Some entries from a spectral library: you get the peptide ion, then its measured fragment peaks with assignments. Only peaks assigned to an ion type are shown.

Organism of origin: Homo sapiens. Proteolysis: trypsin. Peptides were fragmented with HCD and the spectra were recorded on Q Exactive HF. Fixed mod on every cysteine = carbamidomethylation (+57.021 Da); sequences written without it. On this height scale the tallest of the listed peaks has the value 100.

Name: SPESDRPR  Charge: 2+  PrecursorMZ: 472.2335
70.066 100 = imm(P), 428.717 91 = y7^2+, 428.273 87 = y3, 272.167 74 = y2, 175.119 69 = y1,
463.226 68 = p-H2O^2+, 157.097 58 = a2, 420.204 58 = y7-NH3^2+, 315.670 54 = y5^2+, 185.092 47 = b2,
516.195 44 = b5, 613.305 38 = y5-NH3, 112.087 28 = imm(R-NH3), 742.342 26 = y6-NH3, 102.055 22 = imm(E),
630.330 21 = y5, 314.136 20 = b3, 84.045 19 = imm(E-H2O), 380.192 18 = y6^2+, 672.294 17 = b6,
411.244 15 = y3-NH3, 227.102 15 = int PE, 498.182 14 = b5-H2O, 759.375 13 = y6, 199.108 11 = int PE-CO,
254.163 10 = y2-H2O, 296.124 10 = b3-H2O, 526.276 9 = y4-NH3, 429.159 9 = int PESD, 255.144 7 = y2-NH3,
401.166 7 = b4, 157.109 7 = y1-H2O
Estimated confidence: high, 99%